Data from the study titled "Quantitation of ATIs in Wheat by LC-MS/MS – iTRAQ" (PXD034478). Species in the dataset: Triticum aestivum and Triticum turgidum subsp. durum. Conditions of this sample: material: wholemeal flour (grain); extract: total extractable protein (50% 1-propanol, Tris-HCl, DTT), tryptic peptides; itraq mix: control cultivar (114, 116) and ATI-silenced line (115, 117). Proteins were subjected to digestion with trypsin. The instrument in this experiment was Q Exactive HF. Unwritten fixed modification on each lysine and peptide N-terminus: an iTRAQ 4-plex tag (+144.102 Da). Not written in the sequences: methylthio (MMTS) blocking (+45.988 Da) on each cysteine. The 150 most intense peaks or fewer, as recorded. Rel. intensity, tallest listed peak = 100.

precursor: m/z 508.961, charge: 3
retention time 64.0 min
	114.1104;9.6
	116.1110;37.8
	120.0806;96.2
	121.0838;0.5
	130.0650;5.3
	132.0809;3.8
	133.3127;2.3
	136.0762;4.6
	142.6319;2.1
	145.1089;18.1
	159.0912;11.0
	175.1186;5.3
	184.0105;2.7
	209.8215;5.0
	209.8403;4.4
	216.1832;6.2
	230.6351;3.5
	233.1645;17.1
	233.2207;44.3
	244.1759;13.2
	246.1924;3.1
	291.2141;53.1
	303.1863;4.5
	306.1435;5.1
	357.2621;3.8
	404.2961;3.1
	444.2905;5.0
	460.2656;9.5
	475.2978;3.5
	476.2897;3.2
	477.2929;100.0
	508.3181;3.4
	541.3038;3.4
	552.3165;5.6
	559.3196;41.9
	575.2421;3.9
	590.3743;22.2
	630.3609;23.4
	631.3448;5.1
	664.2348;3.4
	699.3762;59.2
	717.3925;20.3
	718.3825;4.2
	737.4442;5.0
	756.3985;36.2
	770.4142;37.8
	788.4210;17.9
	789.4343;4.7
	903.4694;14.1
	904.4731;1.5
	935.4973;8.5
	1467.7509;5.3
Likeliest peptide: VLSDASAFIWK
Match probability: 99%
Other contenders: none
PTMs: only the fixed ones; Monoisotopic mass: 1523.8591 Da; Cleavages seen: 10 of 10; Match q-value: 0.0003; Order not fixed by the main ion series: none
Peaks accounted for:
* 291.2141 = y1 +K
* 477.2929 = y2 +W
* 590.3743 = y3 +I
* 737.4442 = y4 +F
* 541.3038 = y8++
* 244.1759 = b1 +V
* 357.2621 = b2 +L
* 444.2905 = b3 +S
* 559.3196 = b4 +D
* 630.3609 = b5 +A
* 717.3925 = b6 +S
* 788.4210 = b7 +A
* 935.4973 = b8 +F
* 460.2656 = y2-NH3
* 230.6351 = y2-NH3++
* 699.3762 = b6-H2O
* 770.4142 = b7-H2O
* 216.1832 = a1
* 306.1435 = internal SAF
* 120.0806 = Imm-F
* 159.0912 = Imm-W
* 145.1089 = tag ion
* 114.1104 = tag reporter
* 116.1110 = tag reporter
* 121.0838 = Imm-F isotope